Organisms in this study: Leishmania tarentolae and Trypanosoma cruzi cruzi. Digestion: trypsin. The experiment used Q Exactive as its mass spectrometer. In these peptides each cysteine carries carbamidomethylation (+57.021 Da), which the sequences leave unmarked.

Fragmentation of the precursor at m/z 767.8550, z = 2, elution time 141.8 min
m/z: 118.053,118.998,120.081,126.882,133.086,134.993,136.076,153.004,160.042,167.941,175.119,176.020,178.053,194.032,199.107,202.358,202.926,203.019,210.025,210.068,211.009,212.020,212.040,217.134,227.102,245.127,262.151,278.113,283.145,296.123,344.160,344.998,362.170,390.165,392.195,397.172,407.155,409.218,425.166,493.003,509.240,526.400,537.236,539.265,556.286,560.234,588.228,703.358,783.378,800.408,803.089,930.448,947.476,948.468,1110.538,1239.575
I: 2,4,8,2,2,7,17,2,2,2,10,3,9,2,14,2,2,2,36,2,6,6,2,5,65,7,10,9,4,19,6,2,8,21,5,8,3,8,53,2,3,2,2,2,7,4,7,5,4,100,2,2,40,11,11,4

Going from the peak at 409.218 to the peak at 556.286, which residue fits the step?
The step is 147.068; phenylalanine (F) has residue mass 147.068 and matches it.

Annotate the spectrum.
175.119 (y1) | 262.151 (y2) | 409.218 (y3) | 556.286 (y4) | 703.358 (y5) | 800.408 (y6) | 947.476 (y7) | 1110.538 (y8) | 1239.575 (y9) | 296.123 (b3) | 425.166 (b4) | 588.228 (b5) | 245.127 (y2-17) | 392.195 (y3-17) | 539.265 (y4-17) | 783.378 (y6-17) | 930.448 (y7-17) | 278.113 (b3-18) | 407.155 (b4-18) | 397.172 (a4) | 560.234 (a5) | 199.107 (internal-PE-28) | 227.102 (internal-PE) | 390.165 (internal-PEY) | 537.236 (internal-PEYF) | 120.081 (imm. F) | 136.076 (imm. Y)

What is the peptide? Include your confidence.
[Gln->pyro-Glu]-QSPEYFPFFFSR, 99%

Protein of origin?
Large ribosomal subunit protein uL23m (LtaPh_2509400, A0A640KI00, Leishmania tarentolae), residues 137 to 148.

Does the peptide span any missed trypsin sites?
It has none.

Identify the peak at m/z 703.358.
It is y5 at m/z 703.358: the last 5 residues (FFFSR), charge 1+.